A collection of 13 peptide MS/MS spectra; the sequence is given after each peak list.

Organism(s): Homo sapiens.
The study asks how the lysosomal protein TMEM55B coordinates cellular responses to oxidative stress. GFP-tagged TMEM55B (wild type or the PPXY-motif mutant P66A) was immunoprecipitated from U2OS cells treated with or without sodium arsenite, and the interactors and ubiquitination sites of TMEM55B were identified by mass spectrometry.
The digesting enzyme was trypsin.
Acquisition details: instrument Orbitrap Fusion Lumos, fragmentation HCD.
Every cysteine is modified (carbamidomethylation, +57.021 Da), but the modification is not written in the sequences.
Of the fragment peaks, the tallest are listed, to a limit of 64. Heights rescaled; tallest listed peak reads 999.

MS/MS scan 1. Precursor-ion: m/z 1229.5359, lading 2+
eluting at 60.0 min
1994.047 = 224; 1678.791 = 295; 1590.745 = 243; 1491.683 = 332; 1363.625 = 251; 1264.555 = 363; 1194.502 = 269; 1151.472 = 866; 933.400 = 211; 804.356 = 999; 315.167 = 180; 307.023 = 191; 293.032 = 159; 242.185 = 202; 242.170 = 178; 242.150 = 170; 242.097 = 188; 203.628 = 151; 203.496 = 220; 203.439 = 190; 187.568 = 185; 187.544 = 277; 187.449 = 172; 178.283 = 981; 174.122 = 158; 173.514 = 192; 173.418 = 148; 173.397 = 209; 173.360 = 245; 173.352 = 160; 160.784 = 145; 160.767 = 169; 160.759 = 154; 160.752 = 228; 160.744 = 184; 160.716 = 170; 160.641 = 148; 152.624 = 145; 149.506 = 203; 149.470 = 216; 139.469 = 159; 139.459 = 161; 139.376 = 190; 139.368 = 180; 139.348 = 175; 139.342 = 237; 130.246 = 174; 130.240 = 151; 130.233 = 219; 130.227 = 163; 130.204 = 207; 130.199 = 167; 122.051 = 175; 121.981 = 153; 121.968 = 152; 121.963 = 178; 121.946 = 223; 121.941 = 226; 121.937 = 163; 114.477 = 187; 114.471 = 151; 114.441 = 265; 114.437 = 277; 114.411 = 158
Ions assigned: 804.356: y7, 933.400: y8, 1151.472: y10, 1264.555: y11, 1363.625: y12, 1491.683: y13, 1590.745: y14, 1194.502: b11, 315.167: int. SVQ
Peptide: AAEECGYSVQVISMEPESCSPK (probable)
Modified residues: only the fixed ones
Error: +3.0 ppm
Taxon: Homo sapiens
Measured neutral mass: 2457.057 Da
Residues the ladder does not order: A1-S8, S13-M14, P16-K22

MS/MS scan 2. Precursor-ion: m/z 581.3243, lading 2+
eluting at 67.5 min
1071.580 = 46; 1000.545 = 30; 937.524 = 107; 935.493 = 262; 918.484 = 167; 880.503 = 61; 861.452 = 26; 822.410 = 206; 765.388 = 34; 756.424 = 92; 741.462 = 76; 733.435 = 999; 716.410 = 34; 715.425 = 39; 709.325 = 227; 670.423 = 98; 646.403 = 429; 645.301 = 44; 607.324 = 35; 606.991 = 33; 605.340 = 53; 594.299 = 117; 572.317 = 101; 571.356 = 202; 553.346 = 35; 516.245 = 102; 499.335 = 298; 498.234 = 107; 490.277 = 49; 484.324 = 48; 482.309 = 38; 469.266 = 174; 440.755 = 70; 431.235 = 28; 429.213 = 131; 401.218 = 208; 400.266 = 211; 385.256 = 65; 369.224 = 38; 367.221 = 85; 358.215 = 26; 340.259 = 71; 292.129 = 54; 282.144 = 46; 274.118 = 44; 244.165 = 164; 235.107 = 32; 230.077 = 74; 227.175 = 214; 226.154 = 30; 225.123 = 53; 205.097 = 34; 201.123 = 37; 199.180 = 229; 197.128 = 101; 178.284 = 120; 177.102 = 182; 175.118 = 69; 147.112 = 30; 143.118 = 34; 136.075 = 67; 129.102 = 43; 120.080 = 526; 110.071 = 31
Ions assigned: 147.112: y1, 244.165: y2, 400.266: y3, 499.335: y4, 646.403: y5, 733.435: y6, 367.221: y6(2+), 880.503: y7, 440.755: y7(2+), 937.524: y8, 469.266: y8(2+), 225.123: b2, 282.144: b3, 429.213: b4, 516.245: b5, 918.484: b8, 129.102: y1-H2O, 226.154: y2-H2O, 482.309: y4-NH3, 715.425: y6-H2O, 716.410: y6-NH3, 358.215: y6-H2O(2+), 498.234: b5-H2O, 645.301: b6-H2O, 197.128: a2, 401.218: a4, 572.317: precursor-H2O(2+), 177.102: int. GF-CO, 205.097: int. GF, 235.107: int. FS, 274.118: int. GFS-H2O, 292.129: int. GFS, 490.277: int. SFVR, 120.080: imm. F
Peptide: [Gln->pyro-Glu]-QIGFSFVRPK (confident)
Modified residues: cyclisation to pyroglutamate on the N-terminus
Error: -0.2 ppm
Taxon: Homo sapiens
Measured neutral mass: 1160.634 Da
Residues the ladder does not order: Q1-I2

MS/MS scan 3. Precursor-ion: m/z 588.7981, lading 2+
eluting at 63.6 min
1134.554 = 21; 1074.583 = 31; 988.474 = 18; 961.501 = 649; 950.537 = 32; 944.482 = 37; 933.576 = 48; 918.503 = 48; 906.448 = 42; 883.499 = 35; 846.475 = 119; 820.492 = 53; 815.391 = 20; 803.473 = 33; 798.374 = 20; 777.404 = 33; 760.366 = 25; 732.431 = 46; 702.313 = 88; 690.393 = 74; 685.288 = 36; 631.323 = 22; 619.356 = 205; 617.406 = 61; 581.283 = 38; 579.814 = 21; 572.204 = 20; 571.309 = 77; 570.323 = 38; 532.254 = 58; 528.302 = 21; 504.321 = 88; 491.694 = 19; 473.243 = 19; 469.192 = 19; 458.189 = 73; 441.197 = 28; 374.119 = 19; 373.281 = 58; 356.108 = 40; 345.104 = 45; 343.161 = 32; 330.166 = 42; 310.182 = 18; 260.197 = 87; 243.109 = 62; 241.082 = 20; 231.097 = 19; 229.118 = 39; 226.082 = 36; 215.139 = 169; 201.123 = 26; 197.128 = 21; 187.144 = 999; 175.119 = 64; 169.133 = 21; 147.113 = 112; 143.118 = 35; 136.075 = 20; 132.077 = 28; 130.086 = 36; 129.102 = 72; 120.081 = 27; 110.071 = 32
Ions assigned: 175.119: y1, 619.356: y5, 310.182: y5(2+), 690.393: y6, 803.473: y7, 918.503: y8, 374.119: b3, 241.082: b2-H2O, 356.108: b3-H2O, 469.192: b4-H2O, 231.097: a2, 120.081: imm. F
Peptide: EEDLAPFSLR (probable)
Modified residues: none
Error: -0.5 ppm
Taxon: Homo sapiens
Measured neutral mass: 1175.582 Da
Residues the ladder does not order: P6-L9

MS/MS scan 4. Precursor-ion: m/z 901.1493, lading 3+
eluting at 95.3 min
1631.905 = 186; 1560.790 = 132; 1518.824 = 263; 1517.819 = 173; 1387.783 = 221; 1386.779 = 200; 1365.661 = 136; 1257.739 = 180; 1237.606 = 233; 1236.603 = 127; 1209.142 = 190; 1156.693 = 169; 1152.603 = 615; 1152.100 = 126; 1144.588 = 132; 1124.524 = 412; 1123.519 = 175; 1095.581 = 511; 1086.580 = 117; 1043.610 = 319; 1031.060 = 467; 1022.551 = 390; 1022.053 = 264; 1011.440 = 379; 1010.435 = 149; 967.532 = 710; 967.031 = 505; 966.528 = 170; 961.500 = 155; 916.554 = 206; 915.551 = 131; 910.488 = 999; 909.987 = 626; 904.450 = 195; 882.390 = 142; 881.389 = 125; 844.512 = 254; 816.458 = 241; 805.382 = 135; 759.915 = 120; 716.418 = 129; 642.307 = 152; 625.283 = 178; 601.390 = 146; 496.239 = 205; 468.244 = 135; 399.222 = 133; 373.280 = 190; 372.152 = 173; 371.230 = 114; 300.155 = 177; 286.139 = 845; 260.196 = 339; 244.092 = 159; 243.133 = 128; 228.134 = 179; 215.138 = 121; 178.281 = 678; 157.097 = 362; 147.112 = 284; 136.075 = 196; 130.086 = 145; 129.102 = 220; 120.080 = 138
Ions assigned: 147.112: y1, 260.196: y2, 373.280: y3, 601.390: y5, 716.418: y6, 844.512: y7, 915.551: y8, 1043.610: y9, 1156.693: y10, 1257.739: y11, 1386.779: y12, 1517.819: y13, 909.987: y16(2+), 966.528: y17(2+), 1152.100: y20(2+), 157.097: b2, 286.139: b3, 399.222: b4, 642.307: b6, 130.086: y1-NH3, 1022.053: y18-NH3(2+), 496.239: b5-NH3, 625.283: b6-NH3, 129.102: a2, 371.230: a4, 300.155: int. GEL, 372.152: int. NEQ, 910.488: y16(2+)+i, 1022.551: y18-NH3(2+)+i, 1387.783: y12+i, 1518.824: y13+i
Peptide: VGELNEQLGMLMETIQAKDEVIIK (probable)
Modified residues: none
Error: +6.8 ppm
Taxon: Homo sapiens
Measured neutral mass: 2700.426 Da
Residues the ladder does not order: V1-G2, N5-E6, G9-L11, E20-V21

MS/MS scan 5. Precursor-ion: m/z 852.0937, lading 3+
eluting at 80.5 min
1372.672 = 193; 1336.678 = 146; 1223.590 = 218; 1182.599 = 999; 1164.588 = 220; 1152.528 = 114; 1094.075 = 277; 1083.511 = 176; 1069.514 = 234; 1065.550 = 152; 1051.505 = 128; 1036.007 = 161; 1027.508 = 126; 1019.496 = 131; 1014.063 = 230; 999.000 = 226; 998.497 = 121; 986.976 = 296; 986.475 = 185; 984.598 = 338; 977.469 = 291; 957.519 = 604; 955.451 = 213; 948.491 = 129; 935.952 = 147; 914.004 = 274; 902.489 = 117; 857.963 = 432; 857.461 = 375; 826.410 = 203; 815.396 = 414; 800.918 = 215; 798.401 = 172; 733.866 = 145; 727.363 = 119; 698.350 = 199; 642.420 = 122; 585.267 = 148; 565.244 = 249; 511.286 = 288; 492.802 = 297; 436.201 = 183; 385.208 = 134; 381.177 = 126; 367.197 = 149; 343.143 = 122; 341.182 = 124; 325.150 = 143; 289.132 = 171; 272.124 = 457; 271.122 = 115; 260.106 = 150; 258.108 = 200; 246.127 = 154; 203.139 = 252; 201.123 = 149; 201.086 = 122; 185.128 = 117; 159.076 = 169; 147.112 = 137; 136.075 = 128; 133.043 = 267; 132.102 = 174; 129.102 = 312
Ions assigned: 132.102: y1, 203.139: y2, 1372.672: y13, 201.086: b2, 272.124: b3, 385.208: b4, 1069.514: b11, 1182.599: b12, 1336.678: b14, 185.128: y2-H2O, 367.197: b4-H2O, 1051.505: b11-H2O, 1164.588: b12-H2O, 341.182: int. PDK, 381.177: int. PGPE, 511.286: int. PDKGL, 585.267: int. PGPEGF
Peptide: EAALASEPDKGLPGPEGFLQEQSAI (probable)
Modified residues: none
Error: -0.2 ppm
Taxon: Homo sapiens
Measured neutral mass: 2553.259 Da
Residues the ladder does not order: E1-A2, A5-G11, P13-G14, P15-S23

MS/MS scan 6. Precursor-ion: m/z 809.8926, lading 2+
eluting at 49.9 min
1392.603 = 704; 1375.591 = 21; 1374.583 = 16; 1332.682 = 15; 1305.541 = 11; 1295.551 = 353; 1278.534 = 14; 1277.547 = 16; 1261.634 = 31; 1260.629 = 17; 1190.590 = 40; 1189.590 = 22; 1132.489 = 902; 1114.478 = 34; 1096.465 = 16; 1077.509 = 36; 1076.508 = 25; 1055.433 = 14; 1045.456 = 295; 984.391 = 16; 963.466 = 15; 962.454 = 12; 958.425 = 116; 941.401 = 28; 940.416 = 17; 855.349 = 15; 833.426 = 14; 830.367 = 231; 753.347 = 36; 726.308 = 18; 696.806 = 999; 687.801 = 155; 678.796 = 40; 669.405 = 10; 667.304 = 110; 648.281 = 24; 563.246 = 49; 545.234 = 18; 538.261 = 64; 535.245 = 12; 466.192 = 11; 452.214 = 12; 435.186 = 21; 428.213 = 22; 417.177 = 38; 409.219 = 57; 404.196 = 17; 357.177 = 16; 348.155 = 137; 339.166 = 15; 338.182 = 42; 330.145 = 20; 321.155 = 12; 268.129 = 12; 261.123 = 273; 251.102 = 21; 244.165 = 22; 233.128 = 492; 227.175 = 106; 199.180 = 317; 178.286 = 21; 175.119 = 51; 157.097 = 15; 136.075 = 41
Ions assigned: 175.119: y1, 338.182: y2, 409.219: y3, 538.261: y4, 667.304: y5, 830.367: y6, 958.425: y7, 1045.456: y8, 1132.489: y9, 1295.551: y10, 648.281: y10(2+), 1392.603: y11, 696.806: y11(2+), 753.347: y12(2+), 227.175: b2, 321.155: y2-NH3, 940.416: y7-H2O, 941.401: y7-NH3, 1114.478: y9-H2O, 1277.547: y10-H2O, 1278.534: y10-NH3, 1374.583: y11-H2O, 687.801: y11-H2O(2+), 199.180: a2, 233.128: int. PY-CO, 251.102: int. YS, 261.123: int. PY, 330.145: int. PYS-H2O, 348.155: int. PYS, 435.186: int. PYSS, 466.192: int. YSSQ, 563.246: int. PYSSQ, 726.308: int. PYSSQY, 136.075: imm. Y, 1375.591: y11-H2O+i
Peptide: IIPYSSQYEEAYR (confident)
Modified residues: none
Error: +2.0 ppm
Taxon: Homo sapiens
Measured neutral mass: 1617.771 Da
Residues the ladder does not order: none

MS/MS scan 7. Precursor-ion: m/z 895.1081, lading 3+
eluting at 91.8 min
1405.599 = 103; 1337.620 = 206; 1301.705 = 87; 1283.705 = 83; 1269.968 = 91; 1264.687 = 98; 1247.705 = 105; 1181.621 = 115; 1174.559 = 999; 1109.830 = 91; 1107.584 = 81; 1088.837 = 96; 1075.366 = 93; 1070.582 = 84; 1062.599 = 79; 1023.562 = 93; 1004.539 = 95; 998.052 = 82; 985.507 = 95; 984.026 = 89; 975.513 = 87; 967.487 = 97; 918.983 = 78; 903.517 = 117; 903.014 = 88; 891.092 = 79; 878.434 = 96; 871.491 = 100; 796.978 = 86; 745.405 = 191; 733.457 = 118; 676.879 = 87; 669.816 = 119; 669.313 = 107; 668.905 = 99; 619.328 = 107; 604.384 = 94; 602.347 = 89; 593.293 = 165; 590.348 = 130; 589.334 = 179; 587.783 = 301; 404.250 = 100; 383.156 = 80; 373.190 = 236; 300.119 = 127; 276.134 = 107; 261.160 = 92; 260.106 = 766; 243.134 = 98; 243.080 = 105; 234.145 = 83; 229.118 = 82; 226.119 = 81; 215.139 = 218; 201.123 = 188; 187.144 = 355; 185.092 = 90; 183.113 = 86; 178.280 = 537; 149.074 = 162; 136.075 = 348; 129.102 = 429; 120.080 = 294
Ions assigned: 234.145: y2, 404.250: y4, 590.348: y6, 1174.559: y11, 587.783: y11(2+), 1337.620: y12, 669.313: y12(2+), 201.123: b2, 589.334: b5, 985.507: b9, 129.102: y1-H2O, 183.113: b2-H2O, 967.487: b9-H2O, 1181.621: b11-H2O, 300.119: int. DPS, 120.080: imm. F, 136.075: imm. Y, 669.816: y12(2+)+i
Peptide: VTFQLPDPSITFYPDDQESVGISK (probable)
Modified residues: none
Error: -1.5 ppm
Taxon: Homo sapiens
Measured neutral mass: 2682.302 Da
Residues the ladder does not order: V1-T2, F3-L5, P6-S9, I10-F12, P14-E18, S19-V20, G21-I22, S23-K24

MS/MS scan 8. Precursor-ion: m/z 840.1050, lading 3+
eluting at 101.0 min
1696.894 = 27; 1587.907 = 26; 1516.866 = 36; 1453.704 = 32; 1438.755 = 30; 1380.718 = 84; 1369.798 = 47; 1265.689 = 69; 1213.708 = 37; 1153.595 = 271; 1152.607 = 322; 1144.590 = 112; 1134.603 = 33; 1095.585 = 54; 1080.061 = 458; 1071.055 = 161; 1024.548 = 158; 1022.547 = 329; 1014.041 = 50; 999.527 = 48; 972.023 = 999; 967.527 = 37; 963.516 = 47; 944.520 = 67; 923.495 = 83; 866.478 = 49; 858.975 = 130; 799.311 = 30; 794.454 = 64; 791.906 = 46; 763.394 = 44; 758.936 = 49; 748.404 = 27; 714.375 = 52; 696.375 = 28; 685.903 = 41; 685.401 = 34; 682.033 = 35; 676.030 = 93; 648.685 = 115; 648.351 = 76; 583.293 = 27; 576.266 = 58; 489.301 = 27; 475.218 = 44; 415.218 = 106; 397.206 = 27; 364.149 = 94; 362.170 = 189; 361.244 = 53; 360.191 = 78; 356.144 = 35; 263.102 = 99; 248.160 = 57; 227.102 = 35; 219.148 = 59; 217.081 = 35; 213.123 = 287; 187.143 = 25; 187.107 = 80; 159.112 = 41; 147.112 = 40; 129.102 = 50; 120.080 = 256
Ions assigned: 147.112: y1, 248.160: y2, 361.244: y3, 489.301: y4, 748.404: y6, 944.520: y8, 1213.708: y10, 1369.798: y12, 685.401: y12(2+), 1516.866: y13, 758.936: y13(2+), 1587.907: y14, 794.454: y14(2+), 858.975: y15(2+), 923.495: y16(2+), 972.023: y17(2+), 1022.547: y18(2+), 1080.061: y19(2+), 1153.595: y20(2+), 213.123: b2, 360.191: b3, 475.218: b4, 576.266: b5, 129.102: y1-H2O, 963.516: y17-NH3(2+), 1014.041: y18-NH3(2+), 1071.055: y19-H2O(2+), 1144.590: y20-H2O(2+), 217.081: int. DT, 227.102: int. PE, 263.102: int. FD, 356.144: int. PEE, 362.170: int. VFD, 364.149: int. FDT, 120.080: imm. F, 685.903: y12(2+)+i
Peptide: [Acetyl]-AVFDTPEEAFGVLRPVCVQLTK (confident)
Modified residues: acetylation on the N-terminus
Error: -0.2 ppm
Taxon: Homo sapiens
Measured neutral mass: 2517.293 Da
Residues the ladder does not order: A1-V2, G11-V12, L13-R14, P15-V16, C17-V18

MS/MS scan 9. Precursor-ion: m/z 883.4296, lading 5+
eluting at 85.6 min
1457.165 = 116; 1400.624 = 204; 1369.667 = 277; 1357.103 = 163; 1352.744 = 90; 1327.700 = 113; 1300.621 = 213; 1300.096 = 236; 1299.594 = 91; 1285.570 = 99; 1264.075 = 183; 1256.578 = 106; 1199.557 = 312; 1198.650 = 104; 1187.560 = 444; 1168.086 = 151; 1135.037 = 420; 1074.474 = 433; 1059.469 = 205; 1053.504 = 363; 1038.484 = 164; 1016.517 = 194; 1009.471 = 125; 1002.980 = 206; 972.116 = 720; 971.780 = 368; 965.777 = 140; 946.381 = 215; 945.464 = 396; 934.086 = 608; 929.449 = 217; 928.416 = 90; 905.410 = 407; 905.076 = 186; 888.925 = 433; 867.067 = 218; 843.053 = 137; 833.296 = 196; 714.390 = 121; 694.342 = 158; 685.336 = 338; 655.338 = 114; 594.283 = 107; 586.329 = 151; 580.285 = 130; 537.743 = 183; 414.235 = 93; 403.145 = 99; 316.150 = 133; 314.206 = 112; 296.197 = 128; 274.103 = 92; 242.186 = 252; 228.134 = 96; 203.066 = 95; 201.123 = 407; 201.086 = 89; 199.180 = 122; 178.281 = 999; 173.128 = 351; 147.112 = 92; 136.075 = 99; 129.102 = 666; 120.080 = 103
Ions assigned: 147.112: y1, 929.449: y8, 888.925: y15(2+), 945.464: y16(2+), 1002.980: y17(2+), 1053.504: y18(2+), 1135.037: y19(2+), 1199.557: y20(2+), 1264.075: y21(2+), 843.053: y21(3+), 1299.594: y22(2+), 1357.103: y23(2+), 905.076: y23(3+), 1400.624: y24(2+), 934.086: y24(3+), 1457.165: y25(2+), 971.780: y25(3+), 1009.471: y26(3+), 1038.484: y27(3+), 242.186: b2, 1074.474: b9, 537.743: b9(2+), 1187.560: b10, 594.283: b10(2+), 694.342: b12(2+), 129.102: y1-H2O, 201.123: y2-NH3, 314.206: y3-NH3, 1369.667: b12-H2O, 685.336: b12-H2O(2+), 201.086: int. AE, 203.066: int. SD, 274.103: int. SDA, 316.150: int. LSD, 403.145: int. SDAE, 136.075: imm. Y, 905.410: y23(3+)+i, 972.116: y25(3+)+i, 1300.096: y22(2+)+i
Peptide: LKPECSTEELLSILSDAEEYTDLPVRHNEDHMNSELAK (probable)
Modified residues: only the fixed ones
Error: +7.4 ppm
Taxon: Homo sapiens
Measured neutral mass: 4412.112 Da
Residues the ladder does not order: L1-K2, P3-E9, P24-D30, H31-A37

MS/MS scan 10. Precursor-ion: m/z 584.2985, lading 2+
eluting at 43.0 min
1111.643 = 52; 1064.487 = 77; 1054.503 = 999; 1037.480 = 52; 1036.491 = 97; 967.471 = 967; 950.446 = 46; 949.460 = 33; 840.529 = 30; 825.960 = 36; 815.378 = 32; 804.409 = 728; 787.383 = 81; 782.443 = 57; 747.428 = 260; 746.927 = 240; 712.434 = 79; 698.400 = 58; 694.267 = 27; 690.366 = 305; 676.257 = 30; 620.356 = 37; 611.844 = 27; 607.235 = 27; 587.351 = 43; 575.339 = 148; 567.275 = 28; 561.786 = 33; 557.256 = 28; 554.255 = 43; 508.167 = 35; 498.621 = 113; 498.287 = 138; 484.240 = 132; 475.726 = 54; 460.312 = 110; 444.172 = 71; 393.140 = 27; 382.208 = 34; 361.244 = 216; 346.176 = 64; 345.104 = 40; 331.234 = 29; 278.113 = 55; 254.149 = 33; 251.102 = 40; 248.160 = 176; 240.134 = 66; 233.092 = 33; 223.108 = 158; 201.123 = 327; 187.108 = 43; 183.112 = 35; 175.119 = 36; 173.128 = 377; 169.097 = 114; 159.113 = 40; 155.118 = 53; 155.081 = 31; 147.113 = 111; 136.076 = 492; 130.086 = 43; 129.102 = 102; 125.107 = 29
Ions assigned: 147.113: y1, 248.160: y2, 361.244: y3, 460.312: y4, 575.339: y5, 690.366: y6, 804.409: y7, 967.471: y8, 484.240: y8(2+), 1054.503: y9, 201.123: b2, 129.102: y1-H2O, 130.086: y1-NH3, 787.383: y7-NH3, 949.460: y8-H2O, 950.446: y8-NH3, 475.726: y8-NH3(2+), 1036.491: y9-H2O, 1037.480: y9-NH3, 183.112: b2-H2O, 346.176: b3-H2O, 173.128: a2, 223.108: int. SY-CO, 233.092: int. SY-H2O, 251.102: int. SY, 278.113: int. YN, 345.104: int. NDD, 393.140: int. YND, 444.172: int. NDDV, 508.167: int. YNDD, 136.076: imm. Y
Peptide: LSYNDDVLTK (confident)
Modified residues: none
Error: +0.5 ppm
Taxon: Homo sapiens
Measured neutral mass: 1166.582 Da
Residues the ladder does not order: none

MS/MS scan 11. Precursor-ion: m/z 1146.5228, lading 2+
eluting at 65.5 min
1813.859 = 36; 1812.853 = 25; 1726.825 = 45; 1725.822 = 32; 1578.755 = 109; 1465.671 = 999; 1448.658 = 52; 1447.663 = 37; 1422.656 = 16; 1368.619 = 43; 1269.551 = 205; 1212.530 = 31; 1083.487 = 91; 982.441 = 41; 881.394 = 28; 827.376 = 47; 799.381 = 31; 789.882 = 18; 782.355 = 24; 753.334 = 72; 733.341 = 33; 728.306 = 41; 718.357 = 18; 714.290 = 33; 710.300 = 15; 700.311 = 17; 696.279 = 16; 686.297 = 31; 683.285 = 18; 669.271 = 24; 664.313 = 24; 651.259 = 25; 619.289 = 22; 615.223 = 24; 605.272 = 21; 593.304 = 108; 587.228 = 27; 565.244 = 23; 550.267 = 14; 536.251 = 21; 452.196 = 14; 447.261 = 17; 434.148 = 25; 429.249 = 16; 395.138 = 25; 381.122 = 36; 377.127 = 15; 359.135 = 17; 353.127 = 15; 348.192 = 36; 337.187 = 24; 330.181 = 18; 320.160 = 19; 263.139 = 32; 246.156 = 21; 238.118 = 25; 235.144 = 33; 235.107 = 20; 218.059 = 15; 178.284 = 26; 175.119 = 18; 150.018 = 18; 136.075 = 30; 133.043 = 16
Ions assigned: 175.119: y1, 246.156: y2, 593.304: y5, 753.334: y6, 881.394: y7, 982.441: y8, 1083.487: y9, 1212.530: y10, 1269.551: y11, 1368.619: y12, 1465.671: y13, 733.341: y13(2+), 1578.755: y14, 789.882: y14(2+), 1725.822: y15, 1812.853: y16, 263.139: b2, 320.160: b3, 714.290: b6, 827.376: b7, 1447.663: y13-H2O, 1448.658: y13-NH3, 696.279: b6-H2O, 235.144: a2, 686.297: a6, 799.381: a7, 218.059: int. GC, 235.107: int. SF, 330.181: int. SFL-H2O, 348.192: int. SFL, 377.127: int. CSF-H2O, 381.122: int. YGC, 395.138: int. CSF, 133.043: imm. C(cam), 136.075: imm. Y, 1726.825: y15+i, 1813.859: y16+i
Peptide: VYGCSFLPVGETTQCPSYAR (confident)
Modified residues: only the fixed ones
Error: -1.8 ppm
Taxon: Homo sapiens
Measured neutral mass: 2291.031 Da
Residues the ladder does not order: V1-Y2, P16-Y18

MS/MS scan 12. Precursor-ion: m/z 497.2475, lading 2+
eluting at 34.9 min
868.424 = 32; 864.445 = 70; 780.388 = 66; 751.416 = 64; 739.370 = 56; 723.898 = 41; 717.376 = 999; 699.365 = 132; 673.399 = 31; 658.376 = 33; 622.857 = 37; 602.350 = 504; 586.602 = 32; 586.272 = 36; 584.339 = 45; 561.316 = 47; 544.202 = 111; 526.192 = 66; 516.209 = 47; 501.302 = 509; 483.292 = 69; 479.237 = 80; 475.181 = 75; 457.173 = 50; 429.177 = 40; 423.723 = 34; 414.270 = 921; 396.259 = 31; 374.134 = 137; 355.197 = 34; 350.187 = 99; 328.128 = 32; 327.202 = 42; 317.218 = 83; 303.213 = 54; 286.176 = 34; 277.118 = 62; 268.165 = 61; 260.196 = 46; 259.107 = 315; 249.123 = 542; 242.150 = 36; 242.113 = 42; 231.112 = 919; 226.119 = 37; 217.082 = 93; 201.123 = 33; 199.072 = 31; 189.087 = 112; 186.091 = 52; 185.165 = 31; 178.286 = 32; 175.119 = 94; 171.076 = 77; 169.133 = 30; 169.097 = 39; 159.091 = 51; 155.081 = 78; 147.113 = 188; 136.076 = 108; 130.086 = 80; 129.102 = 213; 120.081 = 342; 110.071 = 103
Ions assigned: 147.113: y1, 260.196: y2, 317.218: y3, 414.270: y4, 501.302: y5, 602.350: y6, 717.376: y7, 864.445: y8, 277.118: b2, 129.102: y1-H2O, 130.086: y1-NH3, 396.259: y4-H2O, 483.292: y5-H2O, 242.150: y5-H2O(2+), 584.339: y6-H2O, 699.365: y7-H2O, 350.187: y7-H2O(2+), 423.723: y8-H2O(2+), 259.107: b2-H2O, 374.134: b3-H2O, 475.181: b4-H2O, 249.123: a2, 155.081: int. PG, 171.076: int. TS-H2O, 189.087: int. TS, 199.072: int. DT-H2O, 217.082: int. DT, 242.113: int. SPG, 268.165: int. PGL, 355.197: int. SPGL, 120.081: imm. F
Peptide: EFDTSPGLK (confident)
Modified residues: none
Error: -1.0 ppm
Taxon: Homo sapiens
Measured neutral mass: 992.480 Da
Residues the ladder does not order: none

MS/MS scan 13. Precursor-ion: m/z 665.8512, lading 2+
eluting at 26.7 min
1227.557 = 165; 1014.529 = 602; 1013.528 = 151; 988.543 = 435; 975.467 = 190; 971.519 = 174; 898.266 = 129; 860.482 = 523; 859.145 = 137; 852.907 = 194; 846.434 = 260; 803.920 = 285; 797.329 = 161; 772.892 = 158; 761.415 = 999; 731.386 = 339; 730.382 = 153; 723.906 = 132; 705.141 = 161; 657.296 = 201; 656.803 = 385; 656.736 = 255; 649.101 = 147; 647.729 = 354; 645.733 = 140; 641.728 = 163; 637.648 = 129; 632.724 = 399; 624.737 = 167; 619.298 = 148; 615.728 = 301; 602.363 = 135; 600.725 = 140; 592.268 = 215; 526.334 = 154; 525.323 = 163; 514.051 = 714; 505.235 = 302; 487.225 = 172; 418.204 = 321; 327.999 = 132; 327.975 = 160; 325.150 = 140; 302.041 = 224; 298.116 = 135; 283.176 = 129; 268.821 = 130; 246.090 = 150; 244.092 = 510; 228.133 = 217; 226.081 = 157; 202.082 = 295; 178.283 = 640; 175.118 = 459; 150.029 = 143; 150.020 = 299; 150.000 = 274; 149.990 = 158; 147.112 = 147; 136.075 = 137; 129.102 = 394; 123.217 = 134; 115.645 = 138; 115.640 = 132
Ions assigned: 147.112: y1, 761.415: y7, 860.482: y8, 988.543: y9, 244.092: b2, 129.102: y1-H2O, 971.519: y9-NH3, 226.081: b2-H2O, 325.150: b3-H2O
Peptide: ENVQVAQSNLTK (probable)
Modified residues: none
Error: -0.7 ppm
Taxon: Homo sapiens
Measured neutral mass: 1329.688 Da
Residues the ladder does not order: E1-N2, A6-T11